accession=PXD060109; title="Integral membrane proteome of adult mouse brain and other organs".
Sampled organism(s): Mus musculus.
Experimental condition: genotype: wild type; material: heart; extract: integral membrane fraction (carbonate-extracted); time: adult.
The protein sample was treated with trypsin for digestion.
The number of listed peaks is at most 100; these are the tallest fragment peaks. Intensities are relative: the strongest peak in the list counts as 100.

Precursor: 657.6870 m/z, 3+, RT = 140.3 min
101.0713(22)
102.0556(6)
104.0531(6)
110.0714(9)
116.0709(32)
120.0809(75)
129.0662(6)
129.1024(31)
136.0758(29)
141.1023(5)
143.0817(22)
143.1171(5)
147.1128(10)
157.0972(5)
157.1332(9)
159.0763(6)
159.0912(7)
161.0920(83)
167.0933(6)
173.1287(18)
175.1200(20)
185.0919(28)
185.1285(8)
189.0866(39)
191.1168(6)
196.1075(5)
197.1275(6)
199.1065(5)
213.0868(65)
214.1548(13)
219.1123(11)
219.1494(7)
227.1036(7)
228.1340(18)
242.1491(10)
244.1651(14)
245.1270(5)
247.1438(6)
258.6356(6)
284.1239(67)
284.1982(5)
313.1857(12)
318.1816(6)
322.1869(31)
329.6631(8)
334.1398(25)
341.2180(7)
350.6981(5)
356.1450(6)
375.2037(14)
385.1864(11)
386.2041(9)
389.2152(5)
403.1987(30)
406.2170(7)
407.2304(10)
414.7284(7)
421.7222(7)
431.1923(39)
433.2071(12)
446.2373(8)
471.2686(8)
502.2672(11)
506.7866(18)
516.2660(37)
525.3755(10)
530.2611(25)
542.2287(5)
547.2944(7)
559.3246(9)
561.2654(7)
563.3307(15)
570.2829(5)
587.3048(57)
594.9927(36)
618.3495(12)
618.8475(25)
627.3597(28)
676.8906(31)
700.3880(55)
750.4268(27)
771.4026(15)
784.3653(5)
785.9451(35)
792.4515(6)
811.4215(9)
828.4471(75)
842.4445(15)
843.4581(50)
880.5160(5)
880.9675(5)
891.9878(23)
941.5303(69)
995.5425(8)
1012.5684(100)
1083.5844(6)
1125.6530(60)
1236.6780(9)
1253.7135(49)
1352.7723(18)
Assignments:
  101.0713 immonium Q
  110.0714 immonium H
  120.0809 immonium F
  157.0972 SP-28 internal
  157.1332 IA-28 internal
  161.0920 a2
  175.1200 y1
  185.0919 SP internal
  185.1285 IA internal
  189.0866 b2
  191.1168 AF-28 internal
  213.0868 PD internal
  214.1548 QI-28 internal
  219.1123 AF internal
  219.1494 FV-28 internal
  228.1340 VQ internal
  242.1491 QI internal
  247.1438 FV internal
  258.6356 y3^2
  284.1239 PDA internal
  313.1857 QIA internal
  318.1816 AFV internal
  322.1869 y2
  334.1398 DAF internal
  341.2180 VQI internal
  350.6981 y5^2
  375.2037 FVQ internal
  406.2170 y6-17^2
  414.7284 y6^2
  431.1923 PDAF internal
  433.2071 DAFV internal
  446.2373 AFVQ internal
  471.2686 y7^2
  506.7866 y8^2
  516.2660 y3
  530.2611 PDAFV internal
  563.3307 y9^2
  570.2829 y4-17
  587.3048 y4
  594.9927 y15^3
  618.8475 y10-17^2
  627.3597 y10^2
  676.8906 y11^2
  700.3880 y5
  750.4268 y12^2
  785.9451 y13^2
  811.4215 y6-17
  828.4471 y6
  843.4581 y14^2
  891.9878 y15^2
  941.5303 y7
  995.5425 y8-17
  1012.5684 y8
  1125.6530 y9
  1236.6780 y10-17
  1253.7135 y10
  1352.7723 y11
Likeliest peptide: TSPDAFVQIALQLAH(cam)FR (confidence 0.90)
Precursor error: +0.9 ppm
Backbone bonds with an ion: 15 of 16
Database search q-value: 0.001
Taxon: Mus musculus
Neutral mass: 1970.039 Da
Order not shown by the fragments: T1-S2